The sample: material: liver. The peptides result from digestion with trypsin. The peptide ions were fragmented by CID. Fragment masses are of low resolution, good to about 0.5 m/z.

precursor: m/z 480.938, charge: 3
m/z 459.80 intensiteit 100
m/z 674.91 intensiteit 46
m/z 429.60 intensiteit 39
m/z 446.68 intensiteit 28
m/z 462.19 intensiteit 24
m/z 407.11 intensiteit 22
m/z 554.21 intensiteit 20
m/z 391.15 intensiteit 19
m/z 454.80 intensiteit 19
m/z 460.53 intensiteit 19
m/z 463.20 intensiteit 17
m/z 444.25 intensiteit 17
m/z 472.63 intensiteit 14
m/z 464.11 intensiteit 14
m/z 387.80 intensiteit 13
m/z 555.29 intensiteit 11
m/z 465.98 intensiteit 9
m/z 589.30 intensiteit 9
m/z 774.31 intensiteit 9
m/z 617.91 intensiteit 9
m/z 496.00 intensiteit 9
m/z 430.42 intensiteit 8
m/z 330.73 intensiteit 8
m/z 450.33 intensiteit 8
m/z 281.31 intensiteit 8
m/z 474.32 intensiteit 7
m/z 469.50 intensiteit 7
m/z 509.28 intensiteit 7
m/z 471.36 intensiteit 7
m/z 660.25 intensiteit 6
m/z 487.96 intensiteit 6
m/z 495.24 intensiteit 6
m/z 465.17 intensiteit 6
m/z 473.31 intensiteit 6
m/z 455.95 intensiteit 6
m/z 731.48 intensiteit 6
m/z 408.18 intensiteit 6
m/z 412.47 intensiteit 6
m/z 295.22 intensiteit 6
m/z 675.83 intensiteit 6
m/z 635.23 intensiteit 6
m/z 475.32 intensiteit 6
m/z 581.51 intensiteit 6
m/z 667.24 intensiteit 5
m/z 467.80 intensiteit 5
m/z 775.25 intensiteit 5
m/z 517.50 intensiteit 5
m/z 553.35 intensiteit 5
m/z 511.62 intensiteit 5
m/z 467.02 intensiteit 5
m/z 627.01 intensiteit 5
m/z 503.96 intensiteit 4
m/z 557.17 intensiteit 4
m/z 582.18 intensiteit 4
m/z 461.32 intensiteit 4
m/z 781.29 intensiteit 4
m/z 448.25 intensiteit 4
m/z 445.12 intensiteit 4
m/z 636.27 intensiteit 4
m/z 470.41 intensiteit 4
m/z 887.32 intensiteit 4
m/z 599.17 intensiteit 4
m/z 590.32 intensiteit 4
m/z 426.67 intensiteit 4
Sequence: [Carbamidomethyl]-LRYVANLFPYK
Estimated confidence: 0.75
Other contenders: none
Assignments: 407.11 = y3 +PYK; 554.21 = y4 +F; 667.24 = y5 +L; 781.29 = y6 +N; 391.15 = y6++; 426.67 = y7++ +A; 589.30 = b4; 660.25 = b5 +A; 774.31 = b6 +N; 387.80 = b6++; 887.32 = b7 +L; 444.25 = b7++; 462.19 = a3; 408.18 = y3 iso1; 590.32 = b4 iso1; 775.25 = b6 iso1